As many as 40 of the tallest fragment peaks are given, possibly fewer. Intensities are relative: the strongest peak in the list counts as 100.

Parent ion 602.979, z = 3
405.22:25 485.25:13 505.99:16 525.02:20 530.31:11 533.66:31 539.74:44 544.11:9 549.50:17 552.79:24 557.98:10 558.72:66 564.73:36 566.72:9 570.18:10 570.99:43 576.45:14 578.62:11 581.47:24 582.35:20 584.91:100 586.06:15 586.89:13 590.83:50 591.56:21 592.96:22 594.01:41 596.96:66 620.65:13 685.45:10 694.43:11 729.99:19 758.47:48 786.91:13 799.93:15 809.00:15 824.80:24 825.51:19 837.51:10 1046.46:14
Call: [+229.1629]-RPK[+229.1629]EEDSSAGTGD
Assignment confidence: 0.99
Modified residues: a TMT 6/10/11-plex tag on the N-terminus and a TMT 6/10/11-plex tag on K3
Explained intensity: 36%
Bond coverage: 7 of 12
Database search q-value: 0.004
Stretches of unproven order: R1-E4, E5-D6
Peak annotations:
405.22 25 unknown
485.25 13 b4++
505.99 16 unknown
525.02 20 unknown
530.31 11 unknown
533.66 31 unknown
539.74 44 b11+++
544.11 9 unknown
549.50 17 unknown
552.79 24 unknown
557.98 10 unknown
558.72 66 b12+++
564.73 36 unknown
566.72 9 unknown
570.18 10 unknown
570.99 43 unknown
576.45 14 unknown
578.62 11 unknown
581.47 24 unknown
582.35 20 unknown
584.91 100 unknown
586.06 15 unknown
586.89 13 unknown
590.83 50 unknown
591.56 21 unknown
592.96 22 unknown
594.01 41 y7+
596.96 66 precursor-H2O+++
620.65 13 unknown
685.45 10 b8-H2O++
694.43 11 b8++
729.99 19 b9++
758.47 48 b10++
786.91 13 unknown
799.93 15 b11-H2O++
809.00 15 b11++
824.80 24 unknown
825.51 19 unknown
837.51 10 b12++
1046.46 14 unknown

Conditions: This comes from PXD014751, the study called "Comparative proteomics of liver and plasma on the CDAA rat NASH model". The analysed material came from Rattus norvegicus. The sample: strain: Han Wistar (RjHan:WI); time: 12 weeks on diet; diet: CDAA and CSAA animals mixed in one TMT plex. Protein cleavage by trypsin. Data were collected with CID fragmentation on Orbitrap Fusion Lumos. Fragment masses are of low resolution, good to about 0.5 m/z.